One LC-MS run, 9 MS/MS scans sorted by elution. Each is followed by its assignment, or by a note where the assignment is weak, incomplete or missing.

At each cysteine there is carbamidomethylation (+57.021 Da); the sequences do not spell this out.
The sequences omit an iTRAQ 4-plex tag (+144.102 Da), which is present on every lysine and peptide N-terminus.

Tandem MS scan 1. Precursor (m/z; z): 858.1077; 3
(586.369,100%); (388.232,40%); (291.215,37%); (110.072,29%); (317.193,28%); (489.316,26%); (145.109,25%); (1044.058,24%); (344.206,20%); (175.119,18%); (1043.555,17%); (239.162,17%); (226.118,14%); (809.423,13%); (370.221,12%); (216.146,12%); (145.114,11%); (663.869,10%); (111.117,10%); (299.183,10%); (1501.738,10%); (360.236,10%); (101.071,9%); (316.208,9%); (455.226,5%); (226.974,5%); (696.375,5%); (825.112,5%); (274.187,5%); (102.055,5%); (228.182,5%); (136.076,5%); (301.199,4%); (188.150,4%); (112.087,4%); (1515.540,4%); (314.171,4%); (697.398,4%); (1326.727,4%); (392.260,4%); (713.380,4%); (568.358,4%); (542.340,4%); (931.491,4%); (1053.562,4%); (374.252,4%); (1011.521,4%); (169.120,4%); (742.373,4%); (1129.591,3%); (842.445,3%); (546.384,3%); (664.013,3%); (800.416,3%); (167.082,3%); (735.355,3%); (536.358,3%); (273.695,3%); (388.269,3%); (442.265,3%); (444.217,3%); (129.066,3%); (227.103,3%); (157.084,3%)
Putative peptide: ATAPQTQHVS[+79.9663]PMRQVEPPTK via the M+1 peak
Est. probability: 85%
Alternatives: ATAPQT[+79.9663]QHVSPMRQVEPPTK via the M+1 peak [5%]
Intensity explained: 70%
Species: Mus musculus
Fragment annotation for the first candidate: immonium Q at 101.071; immonium E at 102.055; immonium H at 110.072; immonium R-NH3 at 112.087; intact tag at 145.109; a1 at 188.150; b1 at 216.146; PQ internal at 226.118; EP internal at 227.103; y1-NH3 at 274.187; y1 at 291.215; b2-H2O at 299.183; b2 at 317.193; a3 at 360.236; b3-H2O at 370.221; y2-H2O at 374.252; b3 at 388.232; y2 at 392.260; PQTQ internal at 455.226; y3 at 489.316; y4-H2O at 568.358; y4 at 586.369; y10^2+ at 663.869; b6-H2O at 696.375; y5-H2O at 697.398; parent-H3PO4^3+ at 825.112; b7 at 842.445; y17-H3PO4^2+ at 1043.555; y17-H3PO4^2+ isotope at 1044.058; y19-H3PO4^2+ at 1129.591; y10 at 1326.727

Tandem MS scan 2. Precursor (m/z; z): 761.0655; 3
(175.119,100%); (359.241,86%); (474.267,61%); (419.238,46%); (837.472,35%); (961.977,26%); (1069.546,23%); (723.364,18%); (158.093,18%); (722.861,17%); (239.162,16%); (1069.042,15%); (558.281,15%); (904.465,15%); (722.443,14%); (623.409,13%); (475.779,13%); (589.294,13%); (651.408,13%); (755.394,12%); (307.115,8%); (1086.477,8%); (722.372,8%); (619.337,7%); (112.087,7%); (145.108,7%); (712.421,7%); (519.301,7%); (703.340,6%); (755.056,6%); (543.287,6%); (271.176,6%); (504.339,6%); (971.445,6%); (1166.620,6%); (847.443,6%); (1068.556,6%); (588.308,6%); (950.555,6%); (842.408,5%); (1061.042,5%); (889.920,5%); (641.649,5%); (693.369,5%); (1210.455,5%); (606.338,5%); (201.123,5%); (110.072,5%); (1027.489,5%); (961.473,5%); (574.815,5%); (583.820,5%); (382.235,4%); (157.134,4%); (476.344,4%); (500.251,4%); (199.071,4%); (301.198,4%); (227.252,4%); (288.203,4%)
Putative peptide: SKFADLSEAANRNN[+0.9840]DALR
Est. probability: 65%
Alternatives: SKFADLSEAANRN[+0.9840]NDALR [35%]
Species: Mus musculus
Fragment annotation for the first candidate: immonium R-NH3 at 112.087; intact tag at 145.108; y1-NH3 at 158.093; y1 at 175.119; LS internal at 201.123; y2-NH3 at 271.176; y2 at 288.203; y3 at 359.241; b5^2+ at 419.238; y4 at 474.267; b6^2+ at 475.779; a2 at 476.344; b2 at 504.339; b7^2+ at 519.301; y10^2+ at 558.281; b8-H2O^2+ at 574.815; b8^2+ at 583.820; y5 at 589.294; KFAD internal at 606.338; b9^2+ at 619.337; a3 at 623.409; b3 at 651.408; y6 at 703.340; b4 at 722.443; y13^2+ at 722.861; y13^2+ isotope at 723.364; parent-H2O^3+ at 755.056; parent-NH3^3+ at 755.394; b5 at 837.472; y7-NH3 at 842.408; b14^2+ at 904.465; b6 at 950.555; b15^2+ at 961.977; y9-NH3 at 1027.489; b8 at 1166.620

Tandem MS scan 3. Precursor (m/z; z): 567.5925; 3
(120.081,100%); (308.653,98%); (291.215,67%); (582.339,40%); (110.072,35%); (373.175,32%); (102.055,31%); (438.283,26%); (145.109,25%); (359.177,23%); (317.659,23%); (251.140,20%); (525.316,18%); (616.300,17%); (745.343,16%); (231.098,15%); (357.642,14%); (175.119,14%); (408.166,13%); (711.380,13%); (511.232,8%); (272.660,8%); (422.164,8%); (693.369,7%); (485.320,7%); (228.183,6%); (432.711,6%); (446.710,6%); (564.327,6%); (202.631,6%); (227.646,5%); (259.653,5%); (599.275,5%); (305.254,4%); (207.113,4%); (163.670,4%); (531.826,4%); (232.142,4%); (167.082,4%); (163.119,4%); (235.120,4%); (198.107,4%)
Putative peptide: RMS[+79.9663]DEFEGSFK
Est. probability: 90%
Alternatives: nothing close
Intensity explained: 73%
Fragment annotation: immonium E at 102.055; immonium F at 120.081; intact tag at 145.109; b3-H3PO4^2+ at 251.140; y1 at 291.215; b4-H3PO4^2+ at 308.653; b4^2+ at 357.642; b5-H3PO4^2+ at 373.175; b5^2+ at 422.164; y2 at 438.283; b6-H3PO4^2+ at 446.710; b7-H3PO4^2+ at 511.232; y3 at 525.316; y4-H2O at 564.327; y4 at 582.339; b4-H3PO4 at 616.300; y5-H2O at 693.369; y5 at 711.380; b5-H3PO4 at 745.343

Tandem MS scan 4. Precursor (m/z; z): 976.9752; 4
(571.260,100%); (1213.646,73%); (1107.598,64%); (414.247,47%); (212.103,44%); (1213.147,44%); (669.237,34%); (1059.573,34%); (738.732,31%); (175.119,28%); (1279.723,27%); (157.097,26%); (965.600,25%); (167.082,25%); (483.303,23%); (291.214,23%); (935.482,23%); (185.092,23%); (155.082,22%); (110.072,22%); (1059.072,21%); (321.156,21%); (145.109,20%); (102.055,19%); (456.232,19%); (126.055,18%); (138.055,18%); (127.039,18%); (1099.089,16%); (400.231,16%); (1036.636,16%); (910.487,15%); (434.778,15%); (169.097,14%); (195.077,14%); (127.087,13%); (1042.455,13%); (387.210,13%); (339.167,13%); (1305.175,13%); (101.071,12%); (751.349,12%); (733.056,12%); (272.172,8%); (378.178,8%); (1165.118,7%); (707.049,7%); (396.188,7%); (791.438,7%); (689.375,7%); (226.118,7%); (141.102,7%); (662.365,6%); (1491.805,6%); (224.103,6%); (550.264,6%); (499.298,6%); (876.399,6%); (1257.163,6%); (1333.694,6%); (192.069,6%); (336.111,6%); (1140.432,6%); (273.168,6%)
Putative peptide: QNS[+79.9663]DPTSEGPGPSPNPPSWVRPDNEAPPKVPQR via the M+2 peak
Est. probability: 80%
Alternatives: QNS[+79.9663]DPTSEGPGPSPN[+0.9840]PPSWVRPDNEAPPKVPQR via the M+1 peak [20%]
Species: Mus musculus
Fragment annotation for the first candidate: immonium Q at 101.071; immonium E at 102.055; GP-CO internal at 127.087; AP-CO internal at 141.102; intact tag at 145.109; GP internal at 155.082; PS-CO internal at 157.097; PS-H2O internal at 167.082; AP internal at 169.097; y1 at 175.119; PS internal at 185.092; PN internal at 212.103; PQ internal at 226.118; b1 at 273.168; PGPS internal at 339.167; b2 at 387.210; PSPN internal at 396.188; y3 at 400.231; y6^2+ at 434.778; b3-H3PO4 at 456.232; y7^2+ at 483.303; y4 at 499.298; PGPSPN internal at 550.264; b4-H3PO4 at 571.260; b4 at 669.237; y18^3+ at 738.732; y7 at 965.600; y8 at 1036.636; b9-H3PO4 at 1042.455; y17^2+ at 1059.072; y17^2+ isotope at 1059.573; y18-NH3^2+ at 1099.089; y18^2+ at 1107.598; b9 at 1140.432; y20^2+ at 1213.147; y20^2+ isotope at 1213.646; y10 at 1279.723; y23^2+ at 1333.694; y12 at 1491.805

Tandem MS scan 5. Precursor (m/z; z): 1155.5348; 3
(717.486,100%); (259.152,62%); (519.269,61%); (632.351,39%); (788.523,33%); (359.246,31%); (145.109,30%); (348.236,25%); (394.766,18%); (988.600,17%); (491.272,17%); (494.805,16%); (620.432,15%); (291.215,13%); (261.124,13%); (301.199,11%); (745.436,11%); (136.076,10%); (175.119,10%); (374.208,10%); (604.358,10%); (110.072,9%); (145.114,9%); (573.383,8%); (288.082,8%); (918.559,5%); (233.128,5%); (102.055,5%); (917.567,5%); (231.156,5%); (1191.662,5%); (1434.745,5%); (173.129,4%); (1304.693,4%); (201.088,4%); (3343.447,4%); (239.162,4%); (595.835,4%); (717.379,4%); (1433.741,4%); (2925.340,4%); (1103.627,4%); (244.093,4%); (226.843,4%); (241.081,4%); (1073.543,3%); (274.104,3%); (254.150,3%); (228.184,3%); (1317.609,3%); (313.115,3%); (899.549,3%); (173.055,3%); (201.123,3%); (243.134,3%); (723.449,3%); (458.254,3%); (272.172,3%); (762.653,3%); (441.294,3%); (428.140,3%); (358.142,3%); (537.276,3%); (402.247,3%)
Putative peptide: NPYLLS[+79.9663]EEEDGDGDASIENSDAEAPKGK via the M+2 peak
Est. probability: 75%
Alternatives: NPYLLSEEEDGDGDAS[+79.9663]IENSDAEAPKGK via the M+2 peak [20%]
Species: Mus musculus
Fragment annotation for the first candidate: immonium E at 102.055; immonium Y at 136.076; intact tag at 145.109; DG internal at 173.055; SI-CO internal at 173.129; AE internal at 201.088; SI internal at 201.123; a1 at 231.156; PY-CO internal at 233.128; IE internal at 243.134; EN internal at 244.093; b1 at 259.152; PY internal at 261.124; DAS internal at 274.104; DGD internal at 288.082; y1 at 291.215; y2 at 348.236; y4^2+ at 359.246; PYL internal at 374.208; y5^2+ at 394.766; APK internal at 441.294; a3 at 491.272; y7^2+ at 494.805; b3 at 519.269; y9^2+ at 595.835; a4 at 604.358; y3 at 620.432; b4 at 632.351; y11^2+ at 717.379; y4 at 717.486; b5 at 745.436; y5 at 788.523; y6-H2O at 899.549; y6 at 917.567; y7 at 988.600; y8 at 1103.627; y10 at 1304.693; y11 at 1433.741; y11 isotope at 1434.745

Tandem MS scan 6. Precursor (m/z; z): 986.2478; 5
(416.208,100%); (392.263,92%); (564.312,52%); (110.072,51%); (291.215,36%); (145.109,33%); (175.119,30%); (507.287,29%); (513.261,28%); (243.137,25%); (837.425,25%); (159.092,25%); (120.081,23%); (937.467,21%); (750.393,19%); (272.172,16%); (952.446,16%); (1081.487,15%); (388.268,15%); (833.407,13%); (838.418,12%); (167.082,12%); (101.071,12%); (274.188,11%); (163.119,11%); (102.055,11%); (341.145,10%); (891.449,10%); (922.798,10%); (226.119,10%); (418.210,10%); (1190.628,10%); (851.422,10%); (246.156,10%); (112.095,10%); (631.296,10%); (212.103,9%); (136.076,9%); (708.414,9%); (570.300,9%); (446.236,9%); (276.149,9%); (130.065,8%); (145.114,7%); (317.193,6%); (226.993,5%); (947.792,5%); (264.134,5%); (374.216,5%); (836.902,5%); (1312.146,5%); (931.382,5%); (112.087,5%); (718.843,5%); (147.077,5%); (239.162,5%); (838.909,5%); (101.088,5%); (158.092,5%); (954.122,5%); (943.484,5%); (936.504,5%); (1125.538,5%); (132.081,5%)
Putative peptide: MAS[+79.9663]PPPSGPPSAAHTPFHQS[+79.9663]PVEEKSEPQDFQEDSWGDTK via the M+2 peak
Est. probability: 40%
Alternatives: MAS[+79.9663]PPPSGPPSAAHT[+79.9663]PFHQSPVEEKSEPQDFQEDSWGDTK via the M+2 peak [25%]; MAS[+79.9663]PPPSGPPSAAHTPFHQSPVEEKS[+79.9663]EPQDFQEDSWGDTK via the M+2 peak [10%]; MAS[+79.9663]PPPSGPPS[+79.9663]AAHTPFHQSPVEEKSEPQDFQEDSWGDTK via the M+2 peak [10%]
Species: Mus musculus
Fragment annotation for the first candidate: immonium Q at 101.071; immonium E at 102.055; immonium H at 110.072; immonium F at 120.081; intact tag at 145.109; immonium W at 159.092; PQ internal at 226.119; y1-NH3 at 274.188; b1 at 276.149; y1 at 291.215; PQD internal at 341.145; y2 at 392.263; b3-H3PO4 at 416.208; y3 at 507.287; b4-H3PO4 at 513.261; y4 at 564.312; y5 at 750.393; y6 at 837.425; b8-H3PO4 at 851.422; b8-H2O at 931.382; y7 at 952.446; y8 at 1081.487

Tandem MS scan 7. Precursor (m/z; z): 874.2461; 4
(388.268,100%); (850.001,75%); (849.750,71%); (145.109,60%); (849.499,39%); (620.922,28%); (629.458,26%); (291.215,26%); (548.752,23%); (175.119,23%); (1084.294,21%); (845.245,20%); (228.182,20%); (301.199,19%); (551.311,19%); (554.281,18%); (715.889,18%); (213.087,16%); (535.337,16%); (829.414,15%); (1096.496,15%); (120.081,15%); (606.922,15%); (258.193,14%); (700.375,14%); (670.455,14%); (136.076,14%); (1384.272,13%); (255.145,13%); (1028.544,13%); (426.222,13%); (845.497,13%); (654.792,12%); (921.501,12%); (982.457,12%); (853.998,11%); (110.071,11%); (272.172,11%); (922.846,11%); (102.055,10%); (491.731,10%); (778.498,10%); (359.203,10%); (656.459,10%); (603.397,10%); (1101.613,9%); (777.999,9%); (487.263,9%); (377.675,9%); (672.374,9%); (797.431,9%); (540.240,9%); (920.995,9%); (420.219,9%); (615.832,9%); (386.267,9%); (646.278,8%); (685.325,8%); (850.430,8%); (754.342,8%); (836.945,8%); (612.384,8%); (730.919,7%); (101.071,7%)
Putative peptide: IVKPLEKVSQVS[+79.9663]LESLEKENVQSPR via the M+1 peak
Est. probability: 90%
Alternatives: IVKPLEKVSQVSLES[+79.9663]LEKENVQSPR via the M+1 peak [5%]
Intensity explained: 51%
Species: Mus musculus
Fragment annotation for the first candidate: immonium Q at 101.071; immonium E at 102.055; intact tag at 145.109; y1 at 175.119; y2-NH3 at 255.145; b1 at 258.193; y2 at 272.172; y3 at 359.203; y4 at 487.263; y8^2+ at 551.311; KPLE internal at 612.384; y9^2+ at 615.832; b7^2+ at 620.922; b3 at 629.458; b8^2+ at 670.455; y10^2+ at 672.374; y6 at 700.375; y11^2+ at 715.889; b10^2+ at 777.999; b10^2+ isotope at 778.498; y7 at 829.414; y13^2+ at 836.945; parent-H3PO4^4+ at 849.499; parent-H3PO4^4+ isotope at 849.750; parent-H3PO4^4+ 2nd isotope at 850.001; y15-H3PO4^2+ at 920.995; y15-H3PO4^2+ isotope at 921.501; y17-H3PO4^2+ at 1028.544; y8 at 1101.613

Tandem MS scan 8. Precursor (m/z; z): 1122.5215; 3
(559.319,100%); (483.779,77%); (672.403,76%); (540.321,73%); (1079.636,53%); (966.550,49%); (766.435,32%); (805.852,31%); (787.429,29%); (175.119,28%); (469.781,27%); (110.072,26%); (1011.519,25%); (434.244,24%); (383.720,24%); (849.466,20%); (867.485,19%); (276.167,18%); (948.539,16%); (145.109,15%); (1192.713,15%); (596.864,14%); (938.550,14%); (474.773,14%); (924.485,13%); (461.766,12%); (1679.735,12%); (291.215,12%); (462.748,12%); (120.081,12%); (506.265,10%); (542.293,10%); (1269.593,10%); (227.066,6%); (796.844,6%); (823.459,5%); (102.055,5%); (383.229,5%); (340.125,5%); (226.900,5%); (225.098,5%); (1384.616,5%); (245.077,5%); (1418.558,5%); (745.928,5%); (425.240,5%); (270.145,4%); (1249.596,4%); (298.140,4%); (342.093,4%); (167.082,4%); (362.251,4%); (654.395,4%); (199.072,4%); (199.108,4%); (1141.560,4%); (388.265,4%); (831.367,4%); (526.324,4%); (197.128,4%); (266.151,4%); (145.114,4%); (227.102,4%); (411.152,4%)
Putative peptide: FSKDTVIIVS[+79.9663]EPS[+79.9663]EDEESHDLPSVTR via the M+1 peak
Est. probability: 99%
Alternatives: nothing close
Intensity explained: 84%
Species: Mus musculus
Fragment annotation: immonium E at 102.055; immonium H at 110.072; immonium F at 120.081; intact tag at 145.109; y1 at 175.119; EP-CO internal at 199.108; SH internal at 225.098; ED-H2O internal at 227.066; EP internal at 227.102; ED internal at 245.077; y2 at 276.167; SHD internal at 340.125; b4^2+ at 383.720; b5-H2O^2+ at 425.240; b5^2+ at 434.244; y8^2+ at 462.748; b6-H2O^2+ at 474.773; b6^2+ at 483.779; y9^2+ at 506.265; b7^2+ at 540.321; y5-NH3 at 542.293; y5 at 559.319; b8^2+ at 596.864; y6-H2O at 654.395; y6 at 672.403; b4 at 766.435; y7 at 787.429; b5-H2O at 849.466; b5 at 867.485; y8 at 924.485; a6 at 938.550; b6-H2O at 948.539; b6 at 966.550; y9 at 1011.519; b7 at 1079.636; b8 at 1192.713; y11 at 1269.593; y12 at 1384.616; y15-H3PO4 at 1679.735

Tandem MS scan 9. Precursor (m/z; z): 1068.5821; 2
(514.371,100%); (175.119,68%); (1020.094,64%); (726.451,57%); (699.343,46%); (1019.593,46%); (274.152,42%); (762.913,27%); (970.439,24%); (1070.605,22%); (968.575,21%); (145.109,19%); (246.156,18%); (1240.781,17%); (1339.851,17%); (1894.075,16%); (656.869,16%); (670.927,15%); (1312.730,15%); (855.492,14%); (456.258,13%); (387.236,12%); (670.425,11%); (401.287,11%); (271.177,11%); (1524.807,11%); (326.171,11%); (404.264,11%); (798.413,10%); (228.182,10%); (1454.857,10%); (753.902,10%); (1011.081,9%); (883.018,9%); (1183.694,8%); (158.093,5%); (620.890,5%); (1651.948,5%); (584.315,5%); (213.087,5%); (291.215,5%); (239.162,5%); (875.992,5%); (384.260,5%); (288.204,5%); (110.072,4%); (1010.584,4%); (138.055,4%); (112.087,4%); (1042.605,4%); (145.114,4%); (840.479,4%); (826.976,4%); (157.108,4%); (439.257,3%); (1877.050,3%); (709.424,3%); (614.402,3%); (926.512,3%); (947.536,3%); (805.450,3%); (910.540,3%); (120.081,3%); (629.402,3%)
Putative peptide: Q[+0.9840]IS[+79.9663]QDVKLEPDILLR
Est. probability: 90%
Alternatives: nothing close
Intensity explained: 85%
Species: Mus musculus
Fragment annotation: immonium R-NH3 at 112.087; intact tag at 145.109; y1-H2O at 157.108; y1-NH3 at 158.093; y1 at 175.119; PD internal at 213.087; a1 at 246.156; y2-NH3 at 271.177; b1 at 274.152; y2 at 288.204; PDI internal at 326.171; y3-NH3 at 384.260; b2 at 387.236; y3 at 401.287; PDIL internal at 439.257; b3-H3PO4 at 456.258; y4 at 514.371; b4-H3PO4 at 584.315; VKLE internal at 614.402; y9^2+ at 620.890; y5 at 629.402; b9-H3PO4^2+ at 656.869; y10^2+ at 670.425; y10^2+ isotope at 670.927; b5-H3PO4 at 699.343; y6-NH3 at 709.424; y6 at 726.451; b11-H3PO4^2+ at 762.913; b6-H3PO4 at 798.413; y7 at 855.492; b13-H3PO4^2+ at 875.992; y14-H3PO4^2+ at 883.018; y8 at 968.575; parent-H3PO4^2+ at 1019.593; parent-H3PO4^2+ isotope at 1020.094; b7-H3PO4 at 1070.605; b8-H3PO4 at 1183.694; y9 at 1240.781; b9-H3PO4 at 1312.730; y10 at 1339.851; y11 at 1454.857; b11-H3PO4 at 1524.807; y13-H3PO4 at 1651.948

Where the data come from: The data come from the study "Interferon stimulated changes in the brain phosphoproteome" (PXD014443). The sample is from Mus musculus. Digestion enzyme: trypsin. What were the spectra measured on? Q Exactive.